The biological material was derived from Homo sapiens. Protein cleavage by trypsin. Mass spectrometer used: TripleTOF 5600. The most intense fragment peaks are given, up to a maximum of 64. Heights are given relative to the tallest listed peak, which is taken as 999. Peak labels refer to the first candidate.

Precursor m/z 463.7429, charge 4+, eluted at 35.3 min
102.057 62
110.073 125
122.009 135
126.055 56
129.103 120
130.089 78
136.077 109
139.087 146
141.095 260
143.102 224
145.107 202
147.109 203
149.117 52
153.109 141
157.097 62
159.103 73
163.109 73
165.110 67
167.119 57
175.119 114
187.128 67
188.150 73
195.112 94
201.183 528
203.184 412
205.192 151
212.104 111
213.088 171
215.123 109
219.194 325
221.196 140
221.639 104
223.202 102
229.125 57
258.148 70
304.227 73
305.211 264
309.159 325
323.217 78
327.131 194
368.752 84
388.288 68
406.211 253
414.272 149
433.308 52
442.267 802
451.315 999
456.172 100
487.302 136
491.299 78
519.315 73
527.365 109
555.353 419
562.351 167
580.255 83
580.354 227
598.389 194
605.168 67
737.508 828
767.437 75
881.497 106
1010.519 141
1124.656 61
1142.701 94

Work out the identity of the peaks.
451.315: y1; 580.354: y2; 442.267: b1; 221.639: b1^2+; 555.353: b2; 767.437: b4; 1010.519: b6; 580.255: b7^2+; 433.308: y1-18; 562.351: y2-18; 414.272: a1; 527.365: a2; 327.131: int. PDN; 456.172: int. PDNE; 605.168: int. PDNEC(mmts); 110.073: immonium H; 305.211: intact tag

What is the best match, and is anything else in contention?
(itraq8)-HLPDNEC(mmts)IEK(itraq8)
ID confidence: 99%
Alternative assignments: none close

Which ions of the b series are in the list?
b1, b2, b4, b6 and b7.